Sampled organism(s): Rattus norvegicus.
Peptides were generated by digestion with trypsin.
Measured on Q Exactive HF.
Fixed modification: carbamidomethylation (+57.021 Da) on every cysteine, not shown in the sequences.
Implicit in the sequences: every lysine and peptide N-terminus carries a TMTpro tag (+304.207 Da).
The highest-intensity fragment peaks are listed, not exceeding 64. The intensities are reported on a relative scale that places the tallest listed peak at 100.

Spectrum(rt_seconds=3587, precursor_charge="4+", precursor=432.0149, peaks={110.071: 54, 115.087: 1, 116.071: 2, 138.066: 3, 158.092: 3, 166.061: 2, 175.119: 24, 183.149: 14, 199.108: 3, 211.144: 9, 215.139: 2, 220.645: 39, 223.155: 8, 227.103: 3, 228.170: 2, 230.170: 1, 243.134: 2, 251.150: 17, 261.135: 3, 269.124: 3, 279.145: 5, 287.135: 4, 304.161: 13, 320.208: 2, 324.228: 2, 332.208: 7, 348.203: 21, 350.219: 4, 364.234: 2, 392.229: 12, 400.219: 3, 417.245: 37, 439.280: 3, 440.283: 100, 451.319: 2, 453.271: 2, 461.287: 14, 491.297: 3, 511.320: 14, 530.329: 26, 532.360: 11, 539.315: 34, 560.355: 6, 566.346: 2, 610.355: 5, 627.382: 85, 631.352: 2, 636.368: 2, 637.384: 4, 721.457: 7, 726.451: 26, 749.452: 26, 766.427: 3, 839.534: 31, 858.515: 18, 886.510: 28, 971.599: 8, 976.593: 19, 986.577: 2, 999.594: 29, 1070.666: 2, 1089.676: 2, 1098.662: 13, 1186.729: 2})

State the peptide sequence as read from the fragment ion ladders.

The precursor appears at m/z 432.0149 with charge 4+; its neutral mass is 1724.030 Da.

y ladder as read from the C-terminus, with water plus a proton (19.018) as the base:
y1 175.119: +156.101 = R
y2 304.161: +129.042 = E
y3 417.245: +113.084 = L/I
y4 530.329: +113.084 = L/I
y5 627.382: +97.053 = P
y6 726.451: +99.069 = V
y7 839.534: +113.083 = L/I
y8 976.593: +137.059 = H
y9 1089.676: +113.083 = L/I
y10 1186.729: +97.053 = P
Whole peptide (MH+) minus the last y ion: 538.31 = maybe A + Y, or F + S, or H + P, after taking off the terminal +304.21; order not shown

The b ions, taken from the N-terminus, build up from a proton (1.007):
b2 539.315: +538.308 = maybe A + Y, or F + S, or H + P, after taking off the terminal +304.21; order not shown
b3 636.368: +97.053 = P
b4 749.452: +113.084 = L/I
b5 886.510: +137.058 = H
b6 999.594: +113.084 = L/I
b7 1098.662: +99.068 = V

Putting the steps together: [538.308 Da]PLHLVPLLER. This is not a full sequence. L stands for leucine or isoleucine, which have the same mass.

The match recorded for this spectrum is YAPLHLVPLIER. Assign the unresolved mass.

[+304.2071]-YA accounts for the 538.308 gap (calc. 538.308).
Its calculated mass is 1724.031 Da, and the precursor gives 1724.030.

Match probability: 99%
Peaks accounted for: 110.071 is imm(H), 158.092 is y1-NH3, 175.119 is y1, 183.149 is int. PL-CO, 211.144 is int. PL, 215.139 is int. IE-CO, 223.155 is int. LH-CO, 243.134 is int. IE, 251.150 is int. LH, 287.135 is y2-NH3, 304.161 is y2, 324.228 is int. PLI, 348.203 is int. PLH, 350.219 is int. HLV, 364.234 is int. LHL, 400.219 is y3-NH3, 417.245 is y3, 440.283 is a1, 453.271 is int. PLIE, 461.287 is int. PLHL, 491.297 is b6-H2O(2+), 511.320 is a2, 530.329 is y4, 539.315 is b2, 560.355 is int. PLHLV, 610.355 is y5-NH3, 627.382 is y5, 636.368 is b3, 721.457 is a4, 726.451 is y6, 749.452 is b4, 839.534 is y7, 858.515 is a5, 886.510 is b5, 971.599 is a6, 976.593 is y8, 999.594 is b6, 1070.666 is a7, 1089.676 is y9, 1098.662 is b7, 1186.729 is y10